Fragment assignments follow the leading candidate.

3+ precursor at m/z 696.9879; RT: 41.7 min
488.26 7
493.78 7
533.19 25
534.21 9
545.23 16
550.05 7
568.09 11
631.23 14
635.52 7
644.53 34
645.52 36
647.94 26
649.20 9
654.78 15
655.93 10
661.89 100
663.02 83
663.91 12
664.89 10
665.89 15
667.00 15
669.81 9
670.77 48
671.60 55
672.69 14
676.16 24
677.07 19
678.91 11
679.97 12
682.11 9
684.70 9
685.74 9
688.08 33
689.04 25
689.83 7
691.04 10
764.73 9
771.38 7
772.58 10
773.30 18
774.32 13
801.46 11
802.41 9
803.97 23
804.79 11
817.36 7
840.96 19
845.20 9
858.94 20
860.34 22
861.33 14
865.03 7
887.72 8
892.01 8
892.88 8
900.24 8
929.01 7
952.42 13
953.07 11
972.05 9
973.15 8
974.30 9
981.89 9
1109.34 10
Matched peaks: 645.52 is y5+, 845.20 is y7+ +AE, 974.30 is y8+ +E, 952.42 is y16++, 635.52 is y16+++, 545.23 is b4+, 771.38 is b6+ +PE, 493.78 is b8++ +NT, 865.03 is b14++, 972.05 is b16++ +VD
Sequences that fit:
  (+57.02)-KPFDPENTEEAEFHVDK | 25%
  KPFDPENTE(+57.02)EAEFHVDK | 20%
  KPFDPE(+57.02)NTEEAEFHVDK | 10%
  K(+57.02)PFDPENTEEAEFHVDK | 10%
Observed mass: 2087.942 Da

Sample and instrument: Conditions of this sample: material: liver. Digestion of the proteins employed trypsin. The spectra were recorded with CID fragmentation. Fragment tolerance: 0.5 m/z.